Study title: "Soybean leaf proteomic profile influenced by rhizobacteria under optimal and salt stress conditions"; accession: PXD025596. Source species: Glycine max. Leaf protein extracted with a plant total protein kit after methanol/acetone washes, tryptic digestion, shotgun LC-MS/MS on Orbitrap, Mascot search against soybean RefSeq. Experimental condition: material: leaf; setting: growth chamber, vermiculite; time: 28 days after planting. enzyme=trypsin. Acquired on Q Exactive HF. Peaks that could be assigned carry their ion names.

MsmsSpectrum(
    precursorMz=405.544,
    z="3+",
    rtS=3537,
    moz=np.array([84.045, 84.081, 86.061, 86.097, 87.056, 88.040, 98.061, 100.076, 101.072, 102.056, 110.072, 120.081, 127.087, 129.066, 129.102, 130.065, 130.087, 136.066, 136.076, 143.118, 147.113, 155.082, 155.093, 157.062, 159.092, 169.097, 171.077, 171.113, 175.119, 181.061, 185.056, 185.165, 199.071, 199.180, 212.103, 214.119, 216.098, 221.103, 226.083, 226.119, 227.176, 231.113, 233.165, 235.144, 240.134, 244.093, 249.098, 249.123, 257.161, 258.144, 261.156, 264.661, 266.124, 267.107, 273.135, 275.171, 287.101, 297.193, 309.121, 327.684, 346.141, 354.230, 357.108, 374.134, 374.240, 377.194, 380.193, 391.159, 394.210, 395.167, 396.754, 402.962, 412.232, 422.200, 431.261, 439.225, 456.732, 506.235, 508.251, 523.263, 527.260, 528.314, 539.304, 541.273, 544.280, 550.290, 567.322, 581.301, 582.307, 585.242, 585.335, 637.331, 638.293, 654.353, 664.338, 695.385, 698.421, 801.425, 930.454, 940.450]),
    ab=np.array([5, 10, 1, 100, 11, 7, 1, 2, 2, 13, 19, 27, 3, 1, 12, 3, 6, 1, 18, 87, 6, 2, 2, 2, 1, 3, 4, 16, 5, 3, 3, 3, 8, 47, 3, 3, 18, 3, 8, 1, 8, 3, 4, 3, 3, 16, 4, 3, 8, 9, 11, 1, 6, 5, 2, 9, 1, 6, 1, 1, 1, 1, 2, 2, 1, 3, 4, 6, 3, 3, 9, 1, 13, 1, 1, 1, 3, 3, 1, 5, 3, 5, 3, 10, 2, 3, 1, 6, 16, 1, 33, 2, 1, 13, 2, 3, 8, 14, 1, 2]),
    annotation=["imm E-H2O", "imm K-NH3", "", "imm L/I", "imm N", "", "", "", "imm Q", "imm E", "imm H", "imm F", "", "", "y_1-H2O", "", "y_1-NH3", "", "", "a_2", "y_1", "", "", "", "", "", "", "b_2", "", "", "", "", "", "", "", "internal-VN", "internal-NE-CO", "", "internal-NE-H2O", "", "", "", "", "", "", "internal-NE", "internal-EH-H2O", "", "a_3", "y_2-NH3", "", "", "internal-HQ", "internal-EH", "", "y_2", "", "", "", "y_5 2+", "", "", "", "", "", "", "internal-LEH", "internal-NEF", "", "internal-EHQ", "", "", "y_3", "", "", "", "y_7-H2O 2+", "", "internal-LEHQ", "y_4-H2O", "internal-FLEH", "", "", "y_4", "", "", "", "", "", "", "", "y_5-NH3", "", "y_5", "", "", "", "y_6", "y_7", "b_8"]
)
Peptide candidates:
  AVNEFLEHQK - near certain, 99%
PTMs: none
Formula: C54H83N15O17
Calculated monoisotopic mass: 1213.6091 Da
Observed mass: 1213.610 Da
Likely also present: LLGPGLNK (2+, m/z 406.26): b_2 227.176, y_2 261.156, y_3 374.240, y_4 431.261, y_5 528.314, y_6 585.335, y_7 698.421